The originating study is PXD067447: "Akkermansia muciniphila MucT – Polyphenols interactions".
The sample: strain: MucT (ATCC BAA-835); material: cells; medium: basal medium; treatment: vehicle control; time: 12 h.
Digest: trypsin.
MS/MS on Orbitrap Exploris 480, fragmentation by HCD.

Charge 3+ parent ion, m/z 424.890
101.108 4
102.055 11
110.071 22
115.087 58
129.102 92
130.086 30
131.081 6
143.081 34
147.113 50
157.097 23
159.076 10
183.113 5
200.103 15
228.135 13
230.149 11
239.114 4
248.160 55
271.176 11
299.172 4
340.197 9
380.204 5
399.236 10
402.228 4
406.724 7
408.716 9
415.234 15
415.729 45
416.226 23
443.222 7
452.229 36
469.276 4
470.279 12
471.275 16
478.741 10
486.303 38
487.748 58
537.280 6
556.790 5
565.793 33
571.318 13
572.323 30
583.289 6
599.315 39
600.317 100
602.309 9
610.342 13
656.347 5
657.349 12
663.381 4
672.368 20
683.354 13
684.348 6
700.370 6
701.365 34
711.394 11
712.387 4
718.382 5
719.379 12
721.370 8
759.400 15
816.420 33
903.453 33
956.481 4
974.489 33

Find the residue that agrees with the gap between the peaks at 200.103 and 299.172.
Observed difference: 99.069. Matching residue: valine (V). Residue mass: 99.068.

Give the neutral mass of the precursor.
Using (m/z − 1.00728) × 3, the mass is 1271.648 Da.

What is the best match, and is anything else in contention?
AAGVASGSGEPNKK
Posterior probability: 99%

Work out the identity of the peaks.
* 101.108 = imm(K)
* 102.055 = imm(E)
* 115.087 = a(2)
* 129.102 = y(1)-H2O
* 130.086 = y(1)-NH3
* 131.081 = AS-CO internal
* 143.081 = b(2)
* 147.113 = y(1)
* 157.097 = GV internal
* 159.076 = AS internal
* 200.103 = b(3)
* 228.135 = AGV internal
* 271.176 = a(4)
* 299.172 = b(4)
* 340.197 = PNK internal
* 380.204 = y(7)++
* 408.716 = y(8)++
* 443.222 = y(9)-H2O++
* 452.229 = y(9)++
* 469.276 = y(4)-NH3
* 478.741 = y(10)-H2O++
* 486.303 = y(4)
* 487.748 = y(10)++
* 537.280 = y(11)++
* 556.790 = y(12)-H2O++
* 565.793 = y(12)++
* 583.289 = b(8)-H2O
* 672.368 = y(6)
* 759.400 = y(7)
* 816.420 = y(8)
* 903.453 = y(9)
* 956.481 = y(10)-H2O
* 974.489 = y(10)

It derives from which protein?
Large ribosomal subunit protein uL11 (rplK, B2UQY6), residues 82 to 95.

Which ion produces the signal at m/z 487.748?
At m/z 487.748: y(10)++, corresponding to the last 10 residues (ASGSGEPNKK), charge 2+.

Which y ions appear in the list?
y1, y4, y6, y7, y8, y9, y10, y11 and y12.